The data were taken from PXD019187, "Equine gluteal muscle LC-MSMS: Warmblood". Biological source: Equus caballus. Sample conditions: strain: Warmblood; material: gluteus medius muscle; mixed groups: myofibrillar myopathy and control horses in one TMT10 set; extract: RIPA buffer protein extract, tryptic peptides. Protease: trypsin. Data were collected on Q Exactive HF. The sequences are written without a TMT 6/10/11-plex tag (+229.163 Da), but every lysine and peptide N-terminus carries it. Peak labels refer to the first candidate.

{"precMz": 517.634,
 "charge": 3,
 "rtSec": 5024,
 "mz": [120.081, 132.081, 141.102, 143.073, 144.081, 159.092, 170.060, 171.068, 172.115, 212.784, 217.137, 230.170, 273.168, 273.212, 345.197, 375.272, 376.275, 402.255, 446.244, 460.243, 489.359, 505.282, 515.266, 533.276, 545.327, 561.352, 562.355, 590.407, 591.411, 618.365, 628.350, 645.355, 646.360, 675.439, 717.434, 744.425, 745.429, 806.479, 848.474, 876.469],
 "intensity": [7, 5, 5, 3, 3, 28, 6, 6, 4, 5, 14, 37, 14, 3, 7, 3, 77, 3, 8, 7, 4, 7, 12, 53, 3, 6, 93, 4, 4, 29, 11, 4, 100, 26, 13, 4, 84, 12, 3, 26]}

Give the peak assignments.
mz,ion
376.275,y1 +K
562.355,y2 +W
675.439,y3 +L
806.479,y4 +M
345.197,b1 +D
446.244,b2 +T
533.276,b3 +S
646.360,b4 +L
745.429,b5 +V
876.469,b6 +M
545.327,y2-NH3
273.168,y2-NH3++
515.266,b3-H2O
628.350,b4-H2O
505.282,a3
618.365,a4
717.434,a5
848.474,a6
159.092,Imm-W
230.170,whole tag

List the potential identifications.
DTSLVMLWK, firm

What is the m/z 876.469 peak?
The peak at m/z 876.469 is the ion b6, which here means the first 6 residues (DTSLVM), charge 1+.

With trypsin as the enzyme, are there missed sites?
Missed sites: 0.

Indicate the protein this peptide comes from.
Myomesin 2 (MYOM2, F7AS17), residues 826 to 834.